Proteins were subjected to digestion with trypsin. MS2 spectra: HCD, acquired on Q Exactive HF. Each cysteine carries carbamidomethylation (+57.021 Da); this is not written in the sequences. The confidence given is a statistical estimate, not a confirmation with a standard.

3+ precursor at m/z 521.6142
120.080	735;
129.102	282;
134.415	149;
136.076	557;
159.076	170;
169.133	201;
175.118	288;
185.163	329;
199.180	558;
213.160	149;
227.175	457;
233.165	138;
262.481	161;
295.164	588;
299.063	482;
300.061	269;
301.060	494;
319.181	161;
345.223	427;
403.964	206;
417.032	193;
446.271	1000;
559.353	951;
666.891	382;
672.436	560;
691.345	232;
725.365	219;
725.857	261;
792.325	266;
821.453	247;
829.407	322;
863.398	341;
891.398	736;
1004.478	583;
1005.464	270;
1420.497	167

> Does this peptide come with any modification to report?
Modifications to report: none.

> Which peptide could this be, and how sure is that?
DDNGRFSVLITGLR (prob. 0.99)

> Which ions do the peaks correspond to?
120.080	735 [immonium F];
129.102	282 [unassigned];
134.415	149 [unassigned];
136.076	557 [unassigned];
159.076	170 [int(TG)];
169.133	201 [unassigned];
175.118	288 [y(1)];
185.163	329 [int(VL-CO)];
199.180	558 [int(LI-CO)];
213.160	149 [int(VL)];
227.175	457 [int(LI)];
233.165	138 [unassigned];
262.481	161 [unassigned];
295.164	588 [unassigned];
299.063	482 [unassigned];
300.061	269 [unassigned];
301.060	494 [unassigned];
319.181	161 [unassigned];
345.223	427 [y(3)];
403.964	206 [unassigned];
417.032	193 [unassigned];
446.271	1000 [y(4)];
559.353	951 [y(5)];
666.891	382 [y(12)²⁺];
672.436	560 [y(6)];
691.345	232 [unassigned];
725.365	219 [unassigned];
725.857	261 [unassigned];
792.325	266 [b(7)];
821.453	247 [unassigned];
829.407	322 [unassigned];
863.398	341 [a(8)];
891.398	736 [b(8)];
1004.478	583 [b(9)];
1005.464	270 [unassigned];
1420.497	167 [unassigned]

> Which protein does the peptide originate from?
Polymeric immunoglobulin receptor (Pigr, O70570, Mus musculus), residues 302 to 315.

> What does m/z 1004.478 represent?
The signal at m/z 1004.478 corresponds to b(9), namely the first 9 residues (DDNGRFSVL), charge 1+.

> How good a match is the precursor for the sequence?
The calculated m/z comes out at 521.6144, for an error of -0.3 ppm.